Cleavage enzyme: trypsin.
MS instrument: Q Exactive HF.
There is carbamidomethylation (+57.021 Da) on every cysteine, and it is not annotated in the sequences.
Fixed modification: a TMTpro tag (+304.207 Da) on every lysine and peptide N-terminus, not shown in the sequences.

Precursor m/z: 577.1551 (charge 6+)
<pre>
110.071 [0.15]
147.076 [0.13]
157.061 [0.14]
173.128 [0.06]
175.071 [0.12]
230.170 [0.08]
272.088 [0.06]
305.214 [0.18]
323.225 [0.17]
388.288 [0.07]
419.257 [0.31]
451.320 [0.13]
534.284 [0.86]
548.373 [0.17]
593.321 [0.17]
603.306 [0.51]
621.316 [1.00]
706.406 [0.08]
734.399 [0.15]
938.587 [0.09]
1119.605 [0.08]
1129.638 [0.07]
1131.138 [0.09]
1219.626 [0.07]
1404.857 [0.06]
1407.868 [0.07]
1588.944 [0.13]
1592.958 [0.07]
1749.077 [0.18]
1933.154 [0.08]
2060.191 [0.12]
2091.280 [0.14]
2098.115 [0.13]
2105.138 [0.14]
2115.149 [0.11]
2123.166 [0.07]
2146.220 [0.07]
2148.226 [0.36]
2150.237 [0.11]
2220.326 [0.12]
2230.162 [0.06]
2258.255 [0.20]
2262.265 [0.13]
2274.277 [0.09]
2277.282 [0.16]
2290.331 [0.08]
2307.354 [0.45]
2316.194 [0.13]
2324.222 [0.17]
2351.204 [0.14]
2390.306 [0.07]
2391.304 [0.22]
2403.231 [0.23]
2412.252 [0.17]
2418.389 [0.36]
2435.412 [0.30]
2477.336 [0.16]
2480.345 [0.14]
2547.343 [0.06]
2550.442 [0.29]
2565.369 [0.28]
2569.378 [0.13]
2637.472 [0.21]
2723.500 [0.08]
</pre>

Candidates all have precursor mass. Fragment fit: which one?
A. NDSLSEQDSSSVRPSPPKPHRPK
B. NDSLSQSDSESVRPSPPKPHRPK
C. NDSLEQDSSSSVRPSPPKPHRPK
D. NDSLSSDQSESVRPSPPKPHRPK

D

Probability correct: 99%
Peak identities: 110.071: immonium H | 147.076: internal-SS-CO | 157.061: internal-SS-H2O | 175.071: internal-SS | 305.214: cleaved tag | 419.257: b1+ | 451.320: y1+ | 534.284: b2+ | 548.373: y2+ | 593.321: a3+ | 603.306: b3-H2O+ | 621.316: b3+ | 706.406: a4+ | 734.399: b4+ | 938.587: y5+ | 1749.077: y10+ | 2091.280: y13+ | 2220.326: y14+ | 2290.331: y15-NH3+ | 2307.354: y15+ | 2418.389: y16-NH3+ | 2435.412: y16+ | 2550.442: y17+ | 2637.472: y18+